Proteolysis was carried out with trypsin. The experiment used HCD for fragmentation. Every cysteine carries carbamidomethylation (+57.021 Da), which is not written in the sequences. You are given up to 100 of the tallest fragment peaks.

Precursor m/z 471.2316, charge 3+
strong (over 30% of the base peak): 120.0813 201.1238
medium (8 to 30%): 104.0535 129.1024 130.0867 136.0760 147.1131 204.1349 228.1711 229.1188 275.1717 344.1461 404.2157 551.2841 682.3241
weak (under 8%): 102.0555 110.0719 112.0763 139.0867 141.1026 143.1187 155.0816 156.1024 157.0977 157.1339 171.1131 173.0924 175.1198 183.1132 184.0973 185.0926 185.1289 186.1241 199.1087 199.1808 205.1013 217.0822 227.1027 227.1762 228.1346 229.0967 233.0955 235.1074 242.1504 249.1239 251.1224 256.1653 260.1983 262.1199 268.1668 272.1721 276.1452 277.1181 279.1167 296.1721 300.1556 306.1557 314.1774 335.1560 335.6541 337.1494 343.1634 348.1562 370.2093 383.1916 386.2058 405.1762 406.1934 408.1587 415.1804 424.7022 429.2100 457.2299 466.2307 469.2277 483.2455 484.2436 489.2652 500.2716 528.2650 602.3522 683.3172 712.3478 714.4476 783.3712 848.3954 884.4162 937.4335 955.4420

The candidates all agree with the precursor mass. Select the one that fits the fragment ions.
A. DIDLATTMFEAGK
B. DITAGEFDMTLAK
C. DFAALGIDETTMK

DIDLATTMFEAGK, labeled A.

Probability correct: 0.99
Matched peaks: a2+ at 201.1238 | immonium F at 120.0813 | y5+ at 551.2841 | b2+ at 229.1188 | y3+ at 275.1717 | y6+ at 682.3241 | b3+ at 344.1461 | immonium M at 104.0535 | y1-H2O+ at 129.1024 | y2+ at 204.1349 | y1+ at 147.1131 | y4+ at 404.2157 | y1-NH3+ at 130.0867 | y7+ at 783.3712 | y4-H2O+ at 386.2058 | int(TM-CO) at 205.1013 | int(DLA) at 300.1556 | int(FE) at 277.1181 | immonium E at 102.0555 | b4+ at 457.2299 | y8+ at 884.4162 | int(FE-CO) at 249.1239 | b5+ at 528.2650 | int(MF) at 279.1167 | y5++ at 276.1452 | int(LA) at 185.1289 | y2-H2O+ at 186.1241 | int(MF-CO) at 251.1224 | int(MFE) at 408.1587 | int(LA-CO) at 157.1339 | int(AT) at 173.0924 | int(FEA) at 348.1562 | b7-H2O+ at 712.3478 | y9-H2O++ at 469.2277 | int(FEAG) at 405.1762 | int(TM) at 233.0955 | a5+ at 500.2716 | int(AT-H2O) at 155.0816